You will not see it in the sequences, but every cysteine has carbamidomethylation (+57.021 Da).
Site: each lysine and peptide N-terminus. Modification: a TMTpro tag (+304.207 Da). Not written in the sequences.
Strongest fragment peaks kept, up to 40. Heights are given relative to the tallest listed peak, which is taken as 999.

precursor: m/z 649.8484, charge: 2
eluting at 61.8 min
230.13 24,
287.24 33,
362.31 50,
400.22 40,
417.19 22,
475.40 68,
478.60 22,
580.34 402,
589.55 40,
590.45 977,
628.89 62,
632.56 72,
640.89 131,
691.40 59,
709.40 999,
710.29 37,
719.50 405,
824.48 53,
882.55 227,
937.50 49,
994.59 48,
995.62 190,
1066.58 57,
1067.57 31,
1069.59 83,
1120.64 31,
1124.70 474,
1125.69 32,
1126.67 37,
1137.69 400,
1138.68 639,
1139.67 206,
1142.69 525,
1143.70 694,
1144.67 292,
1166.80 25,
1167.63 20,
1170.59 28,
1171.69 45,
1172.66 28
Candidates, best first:
- GIDEYLER (50%)
- GLDEYLER (50%)
Neutral mass: 1297.682 Da
Identified fragments (best match): 417.19 y3+ +LER | 580.34 y4+ +Y | 709.40 y5+ +E | 824.48 y6+ +D | 937.50 y7+ +I | 362.31 b1+ +G | 475.40 b2+ +I | 590.45 b3+ +D | 719.50 b4+ +E | 882.55 b5+ +Y | 995.62 b6+ +L | 1124.70 b7+ +E | 287.24 y2-NH3+ | 400.22 y3-NH3+ | 691.40 y5-H2O+ | 640.89 precursor-H2O++ | 710.29 y5+ iso1 | 1125.69 b7+ iso1

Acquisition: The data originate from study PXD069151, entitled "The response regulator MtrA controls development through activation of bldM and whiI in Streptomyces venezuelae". Source organism: Streptomyces venezuelae. Sample details: strain: NRRL B-65442; material: mycelium from agar colonies; time: 5 days; mixed channels: wild type and mtrA deletion, each on MYM agar and R2YE agar; genome: NZ_CP018074.1. The peptides result from digestion with trypsin. The measurements used Orbitrap Eclipse as the mass spectrometer and CID for fragmentation. Fragment m/z values are accurate only to about 0.5.